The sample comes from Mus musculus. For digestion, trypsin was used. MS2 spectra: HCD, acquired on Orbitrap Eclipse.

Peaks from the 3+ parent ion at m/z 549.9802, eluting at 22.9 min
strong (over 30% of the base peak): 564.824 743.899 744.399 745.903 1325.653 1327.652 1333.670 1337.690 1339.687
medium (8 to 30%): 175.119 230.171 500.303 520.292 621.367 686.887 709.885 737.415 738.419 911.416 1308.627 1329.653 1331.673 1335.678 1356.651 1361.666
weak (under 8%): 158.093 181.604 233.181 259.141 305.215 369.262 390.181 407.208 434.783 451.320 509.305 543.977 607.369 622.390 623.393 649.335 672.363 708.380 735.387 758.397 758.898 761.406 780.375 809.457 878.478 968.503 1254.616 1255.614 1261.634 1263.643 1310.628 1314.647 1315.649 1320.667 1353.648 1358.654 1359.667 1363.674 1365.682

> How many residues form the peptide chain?
8 residues.

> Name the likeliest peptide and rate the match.
[+304.2071]-K[+304.2071]MMEIMTR (confidence 0.99)

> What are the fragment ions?
158.093 is y1-NH3, 175.119 is y1, 259.141 is y2-NH3, 305.215 is intact tag, 369.262 is b1++, 390.181 is y3-NH3, 407.208 is y3, 434.783 is b2++, 500.303 is b3++, 520.292 is y4, 543.977 is precursor-H2O+++, 564.824 is b4++, 621.367 is b5++, 649.335 is y5, 686.887 is b6++, 737.415 is b7++, 780.375 is y6, 911.416 is y7

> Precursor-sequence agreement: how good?
With a calculated m/z of 549.9795, the error comes to +1.2 ppm.

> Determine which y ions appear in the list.
y1, y3, y4, y5, y6 and y7.

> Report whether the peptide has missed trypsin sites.
Count: 1. Location: after K1.